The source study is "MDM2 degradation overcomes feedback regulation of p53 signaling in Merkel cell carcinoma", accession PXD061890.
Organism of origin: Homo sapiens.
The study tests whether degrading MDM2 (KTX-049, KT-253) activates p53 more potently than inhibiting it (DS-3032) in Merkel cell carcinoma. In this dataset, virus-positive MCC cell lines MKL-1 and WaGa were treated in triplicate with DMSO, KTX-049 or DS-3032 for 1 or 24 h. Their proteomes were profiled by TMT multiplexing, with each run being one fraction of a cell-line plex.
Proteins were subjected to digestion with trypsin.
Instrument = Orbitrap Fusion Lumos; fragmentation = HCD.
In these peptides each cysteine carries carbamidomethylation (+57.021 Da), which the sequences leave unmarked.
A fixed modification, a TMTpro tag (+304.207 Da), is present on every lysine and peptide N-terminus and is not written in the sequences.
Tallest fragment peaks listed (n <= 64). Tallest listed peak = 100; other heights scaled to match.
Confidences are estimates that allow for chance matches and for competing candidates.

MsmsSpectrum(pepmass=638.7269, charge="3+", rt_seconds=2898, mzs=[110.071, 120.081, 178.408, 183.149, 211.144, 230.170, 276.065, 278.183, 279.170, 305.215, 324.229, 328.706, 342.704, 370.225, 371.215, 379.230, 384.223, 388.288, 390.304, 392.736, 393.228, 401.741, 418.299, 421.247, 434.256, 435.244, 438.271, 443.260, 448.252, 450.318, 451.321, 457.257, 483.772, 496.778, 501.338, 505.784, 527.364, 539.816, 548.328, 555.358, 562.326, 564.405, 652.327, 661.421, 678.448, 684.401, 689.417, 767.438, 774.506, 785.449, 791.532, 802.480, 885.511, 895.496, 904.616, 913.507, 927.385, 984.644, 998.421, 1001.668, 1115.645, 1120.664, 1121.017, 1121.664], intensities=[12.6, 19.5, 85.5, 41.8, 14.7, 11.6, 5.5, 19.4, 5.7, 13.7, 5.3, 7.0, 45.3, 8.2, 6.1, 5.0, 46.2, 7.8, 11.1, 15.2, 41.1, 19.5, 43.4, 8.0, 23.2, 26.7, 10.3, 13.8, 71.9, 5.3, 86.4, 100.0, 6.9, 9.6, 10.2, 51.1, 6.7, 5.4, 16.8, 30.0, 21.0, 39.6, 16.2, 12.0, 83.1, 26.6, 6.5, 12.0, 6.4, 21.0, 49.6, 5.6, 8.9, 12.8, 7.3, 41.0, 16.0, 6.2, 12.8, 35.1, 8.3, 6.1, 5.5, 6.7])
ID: IHETQPLLNLK
Estimated probability: 0.99
Calculated mass: 1913.1595 Da
Cleavages seen: 10 of 10
Stretches of unproven order: none
Annotation: 110.071: H immonium, 183.149: internal PL-CO, 211.144: internal PL, 278.183: b2 2+, 305.215: tag ion, 324.229: internal PLL, 342.704: b3 2+, 384.223: b4-H2O 2+, 390.304: a1, 393.228: b4 2+, 418.299: b1, 438.271: internal PLLN, 448.252: b5-H2O 2+, 451.321: y1, 457.257: b5 2+, 496.778: b6-H2O 2+, 501.338: y6 2+, 505.784: b6 2+, 527.364: a2, 555.358: b2, 562.326: b7 2+, 564.405: y2, 661.421: y3-NH3, 678.448: y3, 684.401: b3, 767.438: b4-H2O, 774.506: y4-NH3, 785.449: b4, 791.532: y4, 885.511: a5, 895.496: b5-H2O, 904.616: y5, 913.507: b5, 984.644: y6-NH3, 1001.668: y6